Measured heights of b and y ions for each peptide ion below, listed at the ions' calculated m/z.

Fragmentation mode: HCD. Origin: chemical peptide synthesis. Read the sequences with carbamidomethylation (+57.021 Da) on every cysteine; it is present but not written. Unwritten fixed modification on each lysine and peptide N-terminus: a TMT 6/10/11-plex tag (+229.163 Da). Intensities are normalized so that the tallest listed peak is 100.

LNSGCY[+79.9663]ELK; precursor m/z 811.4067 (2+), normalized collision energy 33
343.2543	86	b1
376.2757	100	y1
457.2972	68	b2
489.3598	55	y2
544.3292	41	b3
601.3507	17	b4
618.4024	14	y3
761.3813	19	b5
861.4321	9	y4
1004.4110	7	b6
1021.4627	10	y5
1078.4841	35	y6
1133.4536	30	b7
1165.5162	32	y7
1246.5376	26	b8
1279.5591	34	y8

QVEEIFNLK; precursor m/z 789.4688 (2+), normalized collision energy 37
358.2288	100	b1
376.2757	63	y1
457.2972	41	b2
489.3598	30	y2
586.3398	39	b3
603.4027	34	y3
715.3824	81	b4
750.4711	46	y4
828.4664	43	b5
863.5552	18	y5
975.5349	20	b6
992.5978	14	y6
1089.5778	21	b7
1121.6404	14	y7
1202.6619	10	b8
1220.7089	17	y8

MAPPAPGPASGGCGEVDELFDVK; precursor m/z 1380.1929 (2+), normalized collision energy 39
361.2107	66	b1
376.2757	38	y1
432.2478	100	b2
475.3441	67	y2
529.3006	22	b3
590.3711	16	y3
626.3533	2	b4
697.3904	34	b5
737.4395	16	y4
850.5236	13	y5
851.4647	4	b7
954.9642	5	y16(2+)
979.5662	18	y6
1032.0013	25	y18(2+)
1067.5199	5	y19(2+)
1094.5931	12	y7
1164.5726	26	y21(2+)
1193.6615	6	y8
1379.7256	6	y10
1653.7992	3	y13

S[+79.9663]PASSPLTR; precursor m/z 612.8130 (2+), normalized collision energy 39
175.1190	37	y1
276.1666	4	y2
397.1686	38	b1
414.7323	1	y8(2+)
486.3035	14	y4
565.2584	5	b3
573.3355	100	y5
660.3675	10	y6
731.4046	7	y7
739.3225	2	b5
828.4574	56	y8